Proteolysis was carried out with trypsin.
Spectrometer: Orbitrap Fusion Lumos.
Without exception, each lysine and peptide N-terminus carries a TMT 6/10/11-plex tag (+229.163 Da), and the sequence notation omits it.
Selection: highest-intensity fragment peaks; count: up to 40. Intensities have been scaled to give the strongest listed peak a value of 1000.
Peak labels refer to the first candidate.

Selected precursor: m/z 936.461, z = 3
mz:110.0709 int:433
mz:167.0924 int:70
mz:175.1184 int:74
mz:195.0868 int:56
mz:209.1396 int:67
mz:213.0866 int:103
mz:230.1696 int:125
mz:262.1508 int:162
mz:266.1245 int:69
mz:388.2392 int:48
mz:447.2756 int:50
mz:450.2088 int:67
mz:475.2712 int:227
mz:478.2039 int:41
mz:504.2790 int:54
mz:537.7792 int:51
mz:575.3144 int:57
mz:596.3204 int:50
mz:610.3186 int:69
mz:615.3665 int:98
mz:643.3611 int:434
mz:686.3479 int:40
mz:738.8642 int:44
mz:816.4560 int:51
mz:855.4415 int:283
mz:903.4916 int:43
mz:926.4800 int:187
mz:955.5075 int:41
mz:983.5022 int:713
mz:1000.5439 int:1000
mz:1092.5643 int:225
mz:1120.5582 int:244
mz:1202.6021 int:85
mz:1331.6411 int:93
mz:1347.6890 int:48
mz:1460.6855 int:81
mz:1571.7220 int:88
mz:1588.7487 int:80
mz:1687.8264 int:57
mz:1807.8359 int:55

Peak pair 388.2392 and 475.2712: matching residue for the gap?
The difference is 87.0320, which corresponds to serine (S), residue mass 87.0320.

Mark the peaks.
y1 (175.1184) | y2 (262.1508) | y4 (504.2790) | y5 (575.3144) | y7 (816.4560) | y8 (903.4916) | y9 (1000.5439) | y11 (1202.6021) | y12 (1331.6411) | y13 (1460.6855) | y14 (1588.7487) | y15 (1687.8264) | b2 (388.2392) | b3 (475.2712) | b5 (643.3611) | b7 (855.4415) | b8 (926.4800) | b9 (983.5022) | b10 (1120.5582) | b11^2+ (610.3186) | b12 (1347.6890) | b13^2+ (738.8642) | b16 (1807.8359) | y6-NH3 (686.3479) | y14-NH3 (1571.7220) | a3 (447.2756) | a5 (615.3665) | a9 (955.5075) | a10 (1092.5643) | internal GH-CO (167.0924) | internal GH (195.0868) | internal PD (213.0866) | internal AGH (266.1245) | internal PDAGH (478.2039) | immonium H (110.0709) | intact tag (230.1696)

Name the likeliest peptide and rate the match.
1. TGSPAPDAGHVQEESDPSLQALESR	0.99

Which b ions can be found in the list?
b2, b3, b5, b7, b8, b9, b10, b11, b12, b13 and b16.